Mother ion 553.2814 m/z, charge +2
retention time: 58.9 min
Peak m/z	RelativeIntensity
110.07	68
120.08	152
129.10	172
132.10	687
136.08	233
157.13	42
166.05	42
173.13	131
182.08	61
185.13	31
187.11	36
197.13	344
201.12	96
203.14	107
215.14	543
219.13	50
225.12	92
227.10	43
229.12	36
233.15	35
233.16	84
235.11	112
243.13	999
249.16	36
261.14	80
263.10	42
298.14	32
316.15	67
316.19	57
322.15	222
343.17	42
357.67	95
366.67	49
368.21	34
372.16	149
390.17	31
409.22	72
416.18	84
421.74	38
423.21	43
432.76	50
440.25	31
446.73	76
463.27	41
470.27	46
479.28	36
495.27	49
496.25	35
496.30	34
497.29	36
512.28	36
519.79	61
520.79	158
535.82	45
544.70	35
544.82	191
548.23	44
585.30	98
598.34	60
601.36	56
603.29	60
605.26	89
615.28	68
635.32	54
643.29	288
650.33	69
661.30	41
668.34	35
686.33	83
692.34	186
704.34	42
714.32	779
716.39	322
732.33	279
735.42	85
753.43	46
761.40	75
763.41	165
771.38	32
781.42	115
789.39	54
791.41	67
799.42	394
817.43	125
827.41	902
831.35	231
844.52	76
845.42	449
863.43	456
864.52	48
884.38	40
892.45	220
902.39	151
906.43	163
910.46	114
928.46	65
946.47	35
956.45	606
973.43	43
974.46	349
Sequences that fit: {"ELM(+15.99)DRALEL": 0.99}
Modifications: oxidation on M3; Molecular formula: C46H80N12O17S; Matched intensity: 58%; Bonds covered: 7 of 8; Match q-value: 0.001; Observed mass: 1104.548 Da
Peak identities: 132.10 is y1 | 261.14 is y2 | 601.36 is y5 | 716.39 is y6 | 863.43 is y7 | 243.13 is b2 | 390.17 is b3 | 661.30 is b5 | 732.33 is b6 | 366.67 is b6²⁺ | 845.42 is b7 | 423.21 is b7²⁺ | 974.46 is b8 | 225.12 is b2-H2O | 372.16 is b3-H2O | 643.29 is b5-H2O | 322.15 is b5-H2O²⁺ | 668.34 is b6-CH4SO | 714.32 is b6-H2O | 357.67 is b6-H2O²⁺ | 781.42 is b7-CH4SO | 827.41 is b7-H2O | 910.46 is b8-CH4SO | 956.45 is b8-H2O | 215.14 is a2 | 704.34 is a6 | 817.43 is a7 | 946.47 is a8 | 157.13 is int AL-CO | 185.13 is int AL | 343.17 is int DRA | 470.27 is int RALE

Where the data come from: Biological source: Homo sapiens. Sample conditions: extract: HLA-I bound peptides (immunoprecipitation). Protease: none. The spectra come from Orbitrap Fusion Lumos, and fragmentation was by HCD.